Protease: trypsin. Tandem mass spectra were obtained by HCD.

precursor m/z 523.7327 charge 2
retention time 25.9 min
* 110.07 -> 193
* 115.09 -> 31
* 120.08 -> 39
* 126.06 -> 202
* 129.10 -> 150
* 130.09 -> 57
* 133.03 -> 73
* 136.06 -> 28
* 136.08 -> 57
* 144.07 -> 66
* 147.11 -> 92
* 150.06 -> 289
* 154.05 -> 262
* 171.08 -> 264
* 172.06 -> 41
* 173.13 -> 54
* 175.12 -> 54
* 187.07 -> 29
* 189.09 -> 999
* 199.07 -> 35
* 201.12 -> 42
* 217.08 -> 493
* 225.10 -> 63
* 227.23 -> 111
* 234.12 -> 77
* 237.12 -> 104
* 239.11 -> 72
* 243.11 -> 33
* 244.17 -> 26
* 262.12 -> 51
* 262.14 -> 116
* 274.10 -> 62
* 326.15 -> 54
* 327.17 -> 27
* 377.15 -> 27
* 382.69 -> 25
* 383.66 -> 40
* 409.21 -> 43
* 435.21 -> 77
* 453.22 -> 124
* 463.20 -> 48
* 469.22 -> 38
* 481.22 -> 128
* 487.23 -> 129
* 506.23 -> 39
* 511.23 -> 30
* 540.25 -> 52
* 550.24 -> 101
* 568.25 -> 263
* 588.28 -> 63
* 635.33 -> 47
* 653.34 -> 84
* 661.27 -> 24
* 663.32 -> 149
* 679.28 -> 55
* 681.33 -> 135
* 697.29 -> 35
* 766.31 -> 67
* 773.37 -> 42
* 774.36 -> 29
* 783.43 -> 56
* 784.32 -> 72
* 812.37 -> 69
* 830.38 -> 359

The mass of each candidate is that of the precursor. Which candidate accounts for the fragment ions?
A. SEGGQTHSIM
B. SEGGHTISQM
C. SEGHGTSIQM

A; SEGGQTHSIM.

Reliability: 99%
Peak assignments: 110.07 [imm. H], 150.06 [y(1)], 173.13 [int. SI-CO], 187.07 [int. EG], 189.09 [a(2)], 199.07 [b(2)-H2O], 201.12 [int. SI], 217.08 [b(2)], 225.10 [int. HS], 239.11 [int. TH], 243.11 [int. GGQ], 274.10 [b(3)], 326.15 [int. THS], 383.66 [b(8)-H2O++], 469.22 [y(4)-H2O], 487.23 [y(4)], 588.28 [y(5)], 679.28 [b(7)-H2O], 697.29 [b(7)], 766.31 [b(8)-H2O], 773.37 [y(7)], 784.32 [b(8)], 812.37 [y(8)-H2O], 830.38 [y(8)]